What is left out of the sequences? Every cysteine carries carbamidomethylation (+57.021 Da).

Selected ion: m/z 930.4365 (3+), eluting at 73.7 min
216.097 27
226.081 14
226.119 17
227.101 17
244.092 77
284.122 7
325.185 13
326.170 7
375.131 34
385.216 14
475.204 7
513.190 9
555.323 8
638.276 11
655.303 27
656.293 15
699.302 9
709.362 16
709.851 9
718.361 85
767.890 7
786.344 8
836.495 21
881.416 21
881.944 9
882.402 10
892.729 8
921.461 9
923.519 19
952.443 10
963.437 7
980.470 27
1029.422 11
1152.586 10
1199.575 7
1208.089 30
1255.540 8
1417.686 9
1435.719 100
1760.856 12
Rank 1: NEMPQVSENPEVPGENDSPALAVHTK
Estimated probability: 90%
Modified residues: none; Molecular formula: C117H185N33O44S; Intensity explained: 83%; From protein: Niban apoptosis regulator 1 (Niban1, G3H9S0); Position in protein: 866-891; Stretches of unproven order: N1-E2, P4-V6, E8-N9, P10-E11, P13-E15, N16-D17, P19-L21, A22-V23, H24-K26
Peak labels: a(2) at 216.097 | b(2)-H2O at 226.081 | internal-PQ at 226.119 | internal-PE at 227.101 | b(2) at 244.092 | internal-PGE at 284.122 | internal-PQV at 325.185 | internal-PEV at 326.170 | b(3) at 375.131 | y(3) at 385.216 | internal-PGEND at 513.190 | y(5) at 555.323 | internal-PQVSEN at 655.303 | b(6) at 699.302 | y(14)-H2O^2+ at 709.362 | y(14)-NH3^2+ at 709.851 | y(14)^2+ at 718.361 | y(15)^2+ at 767.890 | b(7) at 786.344 | y(8) at 836.495 | y(9) at 923.519 | b(9) at 1029.422 | y(11) at 1152.586 | y(23)-NH3^2+ at 1199.575 | y(23)^2+ at 1208.089 | b(11) at 1255.540 | y(14)-H2O at 1417.686 | y(14) at 1435.719 | y(17) at 1760.856

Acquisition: The sample under study is from Cricetulus griseus. Conditions of this sample: strain: CHO-K1 (monoclonal antibody producing); material: cells; medium: SFM-II; treatment: temperature shift to 31 °C. Protease used: trypsin. Note that the data were acquired on Orbitrap Eclipse with HCD fragmentation.